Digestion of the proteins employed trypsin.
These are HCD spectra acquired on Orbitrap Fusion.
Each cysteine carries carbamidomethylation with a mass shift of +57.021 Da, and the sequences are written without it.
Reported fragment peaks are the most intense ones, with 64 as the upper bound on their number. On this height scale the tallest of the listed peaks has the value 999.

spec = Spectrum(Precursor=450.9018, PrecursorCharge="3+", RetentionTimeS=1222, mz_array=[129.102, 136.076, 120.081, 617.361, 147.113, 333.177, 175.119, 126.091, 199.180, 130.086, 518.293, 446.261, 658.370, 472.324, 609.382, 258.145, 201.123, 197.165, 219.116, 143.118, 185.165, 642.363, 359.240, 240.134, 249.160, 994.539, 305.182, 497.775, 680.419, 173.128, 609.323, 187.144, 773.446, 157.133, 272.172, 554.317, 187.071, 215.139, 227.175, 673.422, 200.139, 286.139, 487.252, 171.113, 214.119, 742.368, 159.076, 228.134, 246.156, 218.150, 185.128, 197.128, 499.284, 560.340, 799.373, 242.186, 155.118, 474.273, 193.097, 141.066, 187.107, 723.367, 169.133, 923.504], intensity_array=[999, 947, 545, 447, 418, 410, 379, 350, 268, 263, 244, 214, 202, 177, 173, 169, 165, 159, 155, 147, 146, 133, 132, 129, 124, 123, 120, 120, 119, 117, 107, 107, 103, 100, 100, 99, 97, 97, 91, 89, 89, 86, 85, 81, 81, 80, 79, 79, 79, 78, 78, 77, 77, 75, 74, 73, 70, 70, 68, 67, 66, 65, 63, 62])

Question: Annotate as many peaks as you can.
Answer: 147.113 [y1 +K], 333.177 [y3 +GE], 446.261 [y4 +L], 609.323 [y5 +Y], 723.367 [y6 +N], 242.186 [b2 +LK], 499.284 [b5 +ADA], 742.368 [b7 +EN], 129.102 [y1-H2O], 130.086 [y1-NH3], 258.145 [y2-H2O], 136.076 [Imm-Y]

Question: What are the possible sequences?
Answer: LKADAENYLGEK
Reliability: confident, 99%

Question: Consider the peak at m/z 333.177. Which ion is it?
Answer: The identity of the m/z 333.177 peak is y3: the last 3 residues (GEK), charge 1+.